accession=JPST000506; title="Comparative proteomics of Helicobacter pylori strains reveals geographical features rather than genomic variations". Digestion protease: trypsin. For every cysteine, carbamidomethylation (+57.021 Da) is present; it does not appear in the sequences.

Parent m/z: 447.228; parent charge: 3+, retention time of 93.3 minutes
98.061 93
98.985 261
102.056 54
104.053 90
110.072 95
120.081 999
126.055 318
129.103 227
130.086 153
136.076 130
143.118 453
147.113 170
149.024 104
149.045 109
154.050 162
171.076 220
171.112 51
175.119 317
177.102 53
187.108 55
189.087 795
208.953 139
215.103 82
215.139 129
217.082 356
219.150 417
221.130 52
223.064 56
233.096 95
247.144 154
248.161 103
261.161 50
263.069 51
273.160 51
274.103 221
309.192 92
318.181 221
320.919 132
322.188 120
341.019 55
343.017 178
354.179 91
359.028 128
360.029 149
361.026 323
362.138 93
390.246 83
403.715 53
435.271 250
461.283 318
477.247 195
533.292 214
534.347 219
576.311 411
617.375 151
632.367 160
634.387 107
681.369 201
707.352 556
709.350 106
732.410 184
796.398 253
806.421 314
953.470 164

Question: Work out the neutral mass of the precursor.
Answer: 1338.662 Da, calculated as (m/z − 1.00728) × 3.

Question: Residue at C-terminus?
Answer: Residue: arginine (R).

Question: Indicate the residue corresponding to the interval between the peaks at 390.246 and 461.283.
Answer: The peaks are 71.037 apart, matching alanine (A) with residue mass 71.037.

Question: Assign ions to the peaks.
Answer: 120.08 immonium F; 189.09 a2; 707.35 y6; 143.12 internal GI-CO; 219.15 internal FV-CO; 576.31 y5; 217.08 b2; 461.28 y4; 175.12 y1; 806.42 y7; 274.10 b3; 318.18 internal GIF; 477.25 y8++; 247.14 internal FV; 354.18 y6++; 104.05 immonium M; 390.25 y3; 102.06 immonium E; 403.72 y7++; 171.11 internal GI; 261.16 internal IF

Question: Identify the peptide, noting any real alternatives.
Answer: SEGIFVMDASKR (99%)

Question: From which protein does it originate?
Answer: Peptidase M48 (BIZ48_05610, A0A1Q9J8V1, Helicobacter pylori), residues 226 to 237 (not unique: other genes encoding it, 33).

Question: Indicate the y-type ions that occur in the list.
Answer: y1, y3, y4, y5, y6, y7 and y8.

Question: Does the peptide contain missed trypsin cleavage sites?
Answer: The missed-cleavage count is 1, with no cut after K11.

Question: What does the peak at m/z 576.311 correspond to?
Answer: m/z 576.311 is y5: the last 5 residues (DASKR), charge 1+.